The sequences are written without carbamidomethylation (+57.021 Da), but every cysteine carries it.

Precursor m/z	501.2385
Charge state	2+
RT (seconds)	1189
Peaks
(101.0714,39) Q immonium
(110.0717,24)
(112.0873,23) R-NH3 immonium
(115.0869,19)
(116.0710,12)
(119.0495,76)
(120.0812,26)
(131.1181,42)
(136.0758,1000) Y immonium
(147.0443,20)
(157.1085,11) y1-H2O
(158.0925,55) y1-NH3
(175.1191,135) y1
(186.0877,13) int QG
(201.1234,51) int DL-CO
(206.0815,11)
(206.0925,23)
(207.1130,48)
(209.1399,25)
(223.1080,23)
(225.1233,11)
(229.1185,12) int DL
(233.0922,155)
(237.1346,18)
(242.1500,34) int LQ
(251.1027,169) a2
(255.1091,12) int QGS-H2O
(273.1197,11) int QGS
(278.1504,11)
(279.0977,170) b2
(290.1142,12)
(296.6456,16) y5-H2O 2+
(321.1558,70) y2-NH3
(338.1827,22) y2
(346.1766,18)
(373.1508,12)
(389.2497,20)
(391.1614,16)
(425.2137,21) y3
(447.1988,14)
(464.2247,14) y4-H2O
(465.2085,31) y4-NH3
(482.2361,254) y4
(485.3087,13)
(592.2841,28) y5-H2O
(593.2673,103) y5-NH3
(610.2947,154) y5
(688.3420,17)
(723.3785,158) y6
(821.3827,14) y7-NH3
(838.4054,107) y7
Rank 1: YDLQGSYR
Confidence in the match: very high, 99%
Also possible: nothing close
Modifications: none
Cleavages seen: 7 of 7
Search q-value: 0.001
Measured neutral mass: 1000.462 Da

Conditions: The peptides result from digestion with trypsin. Acquisition instrument: Q Exactive.